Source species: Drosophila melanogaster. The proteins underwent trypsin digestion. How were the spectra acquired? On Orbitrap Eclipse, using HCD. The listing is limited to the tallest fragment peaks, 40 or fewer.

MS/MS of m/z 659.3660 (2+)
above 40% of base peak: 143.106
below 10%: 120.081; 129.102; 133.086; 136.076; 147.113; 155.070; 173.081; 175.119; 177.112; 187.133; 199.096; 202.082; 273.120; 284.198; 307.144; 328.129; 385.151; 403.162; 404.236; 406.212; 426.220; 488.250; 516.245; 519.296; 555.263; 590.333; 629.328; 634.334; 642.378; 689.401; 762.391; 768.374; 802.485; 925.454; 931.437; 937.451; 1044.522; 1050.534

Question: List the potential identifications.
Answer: {"[Gln->pyro-Glu]-QFSGLLVAIVC[Carbamidomethyl]K": "99%"}

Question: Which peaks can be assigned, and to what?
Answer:
147.113  y1
307.144  y2
406.212  y3
519.296  y4
590.333  y5
689.401  y6
802.485  y7
403.162  b4
516.245  b5
629.328  b6
129.102  y1-H2O
328.129  b3-H2O
385.151  b4-H2O
488.250  a5
284.198  internal GLL
120.081  imm(F)

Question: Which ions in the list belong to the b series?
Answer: b4, b5 and b6.

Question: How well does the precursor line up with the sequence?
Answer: The calculated m/z equals 659.3654; accordingly, the error equals +0.9 ppm.

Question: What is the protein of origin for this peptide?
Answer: Rab3 GTPase-activating protein non-catalytic subunit (Rab3-GAP, Q9VKB9), residues 776 to 787.